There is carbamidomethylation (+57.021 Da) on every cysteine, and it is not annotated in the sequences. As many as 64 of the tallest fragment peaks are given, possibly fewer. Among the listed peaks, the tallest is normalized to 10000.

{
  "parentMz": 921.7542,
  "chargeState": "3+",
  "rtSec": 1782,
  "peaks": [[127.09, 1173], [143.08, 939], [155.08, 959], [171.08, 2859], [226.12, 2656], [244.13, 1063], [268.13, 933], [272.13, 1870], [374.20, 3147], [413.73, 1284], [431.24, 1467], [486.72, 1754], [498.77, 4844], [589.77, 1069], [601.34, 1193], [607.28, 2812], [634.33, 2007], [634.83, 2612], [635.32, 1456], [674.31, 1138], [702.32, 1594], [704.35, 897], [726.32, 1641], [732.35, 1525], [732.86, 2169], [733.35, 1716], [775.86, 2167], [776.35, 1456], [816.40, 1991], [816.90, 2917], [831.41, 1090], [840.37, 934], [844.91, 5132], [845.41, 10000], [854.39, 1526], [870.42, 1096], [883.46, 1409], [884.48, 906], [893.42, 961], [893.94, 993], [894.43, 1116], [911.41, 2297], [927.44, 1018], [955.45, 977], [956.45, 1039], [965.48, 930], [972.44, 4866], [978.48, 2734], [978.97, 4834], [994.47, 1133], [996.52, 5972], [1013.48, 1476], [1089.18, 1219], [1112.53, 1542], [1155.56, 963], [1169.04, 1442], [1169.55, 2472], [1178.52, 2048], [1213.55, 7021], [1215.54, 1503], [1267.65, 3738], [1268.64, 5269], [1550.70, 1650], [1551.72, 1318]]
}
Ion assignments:
374.20 → y4
674.31 → y7 +NGE
972.44 → y10 +P[Oxidation]GQ
486.72 → y10++
1213.55 → y13 +P[Oxidation]GA
607.28 → y13++
955.45 → y21++
726.32 → b8
854.39 → b9 +Q
911.41 → b10 +G
1178.52 → b13 +PP[Oxidation]G
589.77 → b13++
702.32 → b16++ +PAG
1550.70 → b17 +F
775.86 → b17++
244.13 → y3-NH3
272.13 → y6-NH3++
226.12 → int GPA
268.13 → int GPP[Oxidation]
Top candidate: GGPGDRGEQGPP[Oxidation]GPAGFP[Oxidation]GAP[Oxidation]GQNGEP[Oxidation]GGK (less likely)

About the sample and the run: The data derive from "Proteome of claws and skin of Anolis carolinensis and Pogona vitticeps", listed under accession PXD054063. The study covers Anolis carolinensis and Pogona vitticeps. Experimental condition: material: back skin. Proteolytic enzyme: trypsin. Fragmentation by HCD; spectra measured on Orbitrap Exploris 480.